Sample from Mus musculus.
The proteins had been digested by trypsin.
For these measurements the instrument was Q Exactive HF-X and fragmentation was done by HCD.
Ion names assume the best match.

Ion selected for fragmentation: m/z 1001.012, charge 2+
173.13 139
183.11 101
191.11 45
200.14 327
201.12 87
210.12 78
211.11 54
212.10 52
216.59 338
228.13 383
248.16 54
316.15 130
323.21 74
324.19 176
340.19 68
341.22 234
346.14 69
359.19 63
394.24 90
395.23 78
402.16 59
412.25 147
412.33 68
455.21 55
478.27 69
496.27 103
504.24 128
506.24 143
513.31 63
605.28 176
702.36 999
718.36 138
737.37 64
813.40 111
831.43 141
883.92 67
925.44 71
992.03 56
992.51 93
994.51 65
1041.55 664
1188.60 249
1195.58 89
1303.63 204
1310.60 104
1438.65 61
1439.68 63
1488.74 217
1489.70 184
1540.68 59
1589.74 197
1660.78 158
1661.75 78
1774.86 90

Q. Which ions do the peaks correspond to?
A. 200.14 = a2, 210.12 = b2-H2O, 211.11 = b2-NH3, 228.13 = b2, 248.16 = y2, 323.21 = b3-H2O, 324.19 = b3-NH3, 340.19 = internal PLE, 341.22 = b3, 359.19 = y3-H2O, 394.24 = b4-H2O, 395.23 = b4-NH3, 402.16 = internal TGQD, 412.25 = b4, 455.21 = internal EPVE, 496.27 = b5-NH3, 506.24 = y4, 513.31 = b5, 702.36 = y6, 813.40 = b8, 992.51 = prec-NH3²⁺, 1041.55 = y9, 1188.60 = y10, 1303.63 = y11, 1589.74 = y14, 1660.78 = y15

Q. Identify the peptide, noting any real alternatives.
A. QVLATGQDFPLEPVEETK (confidence 99%)

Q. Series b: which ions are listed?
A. b2, b3, b4, b5 and b8.

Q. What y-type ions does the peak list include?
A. y2, y4, y6, y9, y10, y11, y14 and y15.

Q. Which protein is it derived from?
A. Nucleic acid dioxygenase ALKBH1 (Alkbh1, P0CB42), residues 345 to 362.